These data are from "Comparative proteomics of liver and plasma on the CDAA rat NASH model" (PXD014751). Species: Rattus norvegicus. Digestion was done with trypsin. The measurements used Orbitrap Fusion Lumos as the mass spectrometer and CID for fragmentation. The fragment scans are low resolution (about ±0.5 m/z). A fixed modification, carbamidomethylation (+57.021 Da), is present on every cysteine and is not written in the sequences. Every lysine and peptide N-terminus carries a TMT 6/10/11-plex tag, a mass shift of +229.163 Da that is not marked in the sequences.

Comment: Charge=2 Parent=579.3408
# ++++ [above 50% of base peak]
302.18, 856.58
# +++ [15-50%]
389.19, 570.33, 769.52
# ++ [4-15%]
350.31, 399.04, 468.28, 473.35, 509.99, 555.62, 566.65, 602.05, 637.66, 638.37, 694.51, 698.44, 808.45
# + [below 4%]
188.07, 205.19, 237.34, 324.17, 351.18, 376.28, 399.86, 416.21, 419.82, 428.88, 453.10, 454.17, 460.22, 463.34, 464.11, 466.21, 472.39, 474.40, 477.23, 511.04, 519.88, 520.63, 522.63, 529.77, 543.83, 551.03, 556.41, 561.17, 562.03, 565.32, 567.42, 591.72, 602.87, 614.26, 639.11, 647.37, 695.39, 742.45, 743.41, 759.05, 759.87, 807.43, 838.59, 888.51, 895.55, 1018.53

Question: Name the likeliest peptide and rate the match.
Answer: {"IEILASPW": "99%"}

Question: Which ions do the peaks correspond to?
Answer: 856.58 -> b6, 302.18 -> y2, 570.33 -> p-H2O^2+, 769.52 -> b5, 389.19 -> y3, 698.44 -> b4, 838.59 -> b6-H2O, 460.22 -> y4, 472.39 -> b2

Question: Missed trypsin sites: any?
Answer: No site was missed.